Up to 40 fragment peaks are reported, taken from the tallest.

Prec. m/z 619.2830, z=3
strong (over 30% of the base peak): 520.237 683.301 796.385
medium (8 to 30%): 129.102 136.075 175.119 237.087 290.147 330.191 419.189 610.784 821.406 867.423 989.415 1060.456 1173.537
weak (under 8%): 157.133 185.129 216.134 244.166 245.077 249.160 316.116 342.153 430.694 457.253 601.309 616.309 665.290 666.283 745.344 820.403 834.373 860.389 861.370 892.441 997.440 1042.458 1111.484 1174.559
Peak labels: 136.075 -> imm. Y, 157.133 -> internal AL-CO, 175.119 -> y1, 185.129 -> internal AL, 216.134 -> b2, 245.077 -> internal ED, 290.147 -> y2, 316.116 -> internal DEA, 342.153 -> y5(2+), 419.189 -> y3, 430.694 -> b8(2+), 520.237 -> y4, 616.309 -> b6, 665.290 -> y5-H2O, 666.283 -> y5-NH3, 683.301 -> y5, 745.344 -> b7, 796.385 -> y6, 860.389 -> b8, 867.423 -> y7, 989.415 -> b9, 1042.458 -> b10-H2O, 1060.456 -> b10, 1111.484 -> y9, 1173.537 -> b11
Match: SKGSQQEDEALYTEDR - secure
Modifications: none
Chemical formula: C75H118N22O33
Mass error: +2.2 ppm
Bond coverage: 11 of 15
Measured neutral mass: 1854.827 Da
Residues the ladder does not order: S1-K2, G3-Q6

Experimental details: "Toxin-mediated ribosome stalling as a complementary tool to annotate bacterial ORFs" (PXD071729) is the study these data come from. Derived from Mycobacterium tuberculosis H37Rv. Proteolysis: trypsin. Acquisition was done on Orbitrap Eclipse.